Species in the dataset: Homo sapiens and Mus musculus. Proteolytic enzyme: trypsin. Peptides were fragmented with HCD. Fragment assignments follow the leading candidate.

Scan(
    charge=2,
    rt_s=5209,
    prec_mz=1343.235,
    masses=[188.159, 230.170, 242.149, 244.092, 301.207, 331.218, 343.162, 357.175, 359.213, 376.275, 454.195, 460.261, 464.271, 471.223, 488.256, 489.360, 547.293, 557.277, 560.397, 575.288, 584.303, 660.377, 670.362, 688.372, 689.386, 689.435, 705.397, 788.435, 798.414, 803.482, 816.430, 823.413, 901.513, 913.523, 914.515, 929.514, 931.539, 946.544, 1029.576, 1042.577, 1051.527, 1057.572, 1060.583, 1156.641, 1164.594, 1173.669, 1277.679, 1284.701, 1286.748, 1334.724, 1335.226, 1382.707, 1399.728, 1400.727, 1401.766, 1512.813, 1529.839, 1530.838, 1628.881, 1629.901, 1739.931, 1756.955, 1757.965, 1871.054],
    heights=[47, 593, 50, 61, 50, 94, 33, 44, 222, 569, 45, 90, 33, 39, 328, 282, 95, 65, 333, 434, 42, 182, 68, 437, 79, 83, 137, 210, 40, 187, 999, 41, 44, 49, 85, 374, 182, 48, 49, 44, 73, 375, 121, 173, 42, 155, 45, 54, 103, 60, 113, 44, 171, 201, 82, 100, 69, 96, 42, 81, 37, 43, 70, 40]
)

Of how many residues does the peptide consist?
Length: 19 residues.

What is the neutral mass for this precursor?
It is 2684.455 Da, since (m/z − 1.00728) × 2 gives that value.

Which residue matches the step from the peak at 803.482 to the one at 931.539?
Between the peaks lies a gap of 128.057, matching glutamine (Q), for which the residue mass is 128.059.

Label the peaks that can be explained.
230.170 intact tag, 242.149 LQ internal, 244.092 QD internal, 331.218 a1, 343.162 VQD internal, 357.175 QDI internal, 359.213 b1, 376.275 y1, 460.261 a2, 471.223 QVQD internal, 488.256 b2, 489.360 y2, 547.293 a3, 557.277 b3-H2O, 560.397 y3, 575.288 b3, 660.377 a4, 670.362 b4-H2O, 688.372 b4, 689.435 y4, 788.435 a5, 798.414 b5-H2O, 803.482 y5, 816.430 b5, 913.523 y6-H2O, 914.515 y6-NH3, 929.514 b6, 931.539 y6, 1029.576 a7, 1042.577 y7-H2O, 1057.572 b7, 1060.583 y7, 1156.641 b8, 1173.669 y8, 1284.701 b9, 1286.748 y9, 1334.724 p-NH3 2+, 1335.226 p-NH3 2+ 13C, 1382.707 b10-NH3, 1399.728 b10, 1400.727 b10 13C, 1401.766 y10, 1512.813 b11, 1529.839 y11, 1530.838 y11 13C, 1739.931 y13-NH3, 1756.955 y13, 1757.965 y13 13C

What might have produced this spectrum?
(+229.16)-EESLQIQVQDILEQNEALK(+229.16)
Chance of being right: 99%